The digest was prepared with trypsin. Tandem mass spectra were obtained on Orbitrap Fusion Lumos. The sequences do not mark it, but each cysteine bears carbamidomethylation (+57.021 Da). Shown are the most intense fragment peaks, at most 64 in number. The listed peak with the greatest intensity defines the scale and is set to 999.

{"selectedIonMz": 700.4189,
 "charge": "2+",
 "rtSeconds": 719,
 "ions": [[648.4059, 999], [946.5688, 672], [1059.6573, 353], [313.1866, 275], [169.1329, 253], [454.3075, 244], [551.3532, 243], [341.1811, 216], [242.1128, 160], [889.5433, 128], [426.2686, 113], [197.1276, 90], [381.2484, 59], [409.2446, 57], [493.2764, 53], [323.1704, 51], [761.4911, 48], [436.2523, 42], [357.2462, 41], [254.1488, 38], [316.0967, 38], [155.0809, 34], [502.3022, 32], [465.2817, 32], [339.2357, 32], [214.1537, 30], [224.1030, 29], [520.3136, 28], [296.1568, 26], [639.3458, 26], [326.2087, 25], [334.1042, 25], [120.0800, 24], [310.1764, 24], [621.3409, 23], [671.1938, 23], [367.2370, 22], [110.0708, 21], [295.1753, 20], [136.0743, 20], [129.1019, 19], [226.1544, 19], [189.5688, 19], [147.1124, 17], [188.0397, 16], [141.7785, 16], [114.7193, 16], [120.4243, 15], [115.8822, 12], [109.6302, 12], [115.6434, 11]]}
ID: SGPVIGGALPPPPIK
Est. probability: 75%
Measured neutral mass: 1398.823 Da
Assigned peaks:
129.1019 → y1-H2O+
147.1124 → y1+
155.0809 → int. GP
169.1329 → int. PV-CO
197.1276 → int. PV
224.1030 → b3-H2O+
242.1128 → b3+
254.1488 → int. GPV
313.1866 → a4+
323.1704 → b4-H2O+
339.2357 → y3-H2O+
341.1811 → b4+
357.2462 → y3+
381.2484 → y7++
436.2523 → b5-H2O+
493.2764 → b6-H2O+
502.3022 → int. PPPPI
551.3532 → y5+
639.3458 → b8+
648.4059 → y6+
761.4911 → y7+
889.5433 → y9+
946.5688 → y10+
1059.6573 → y11+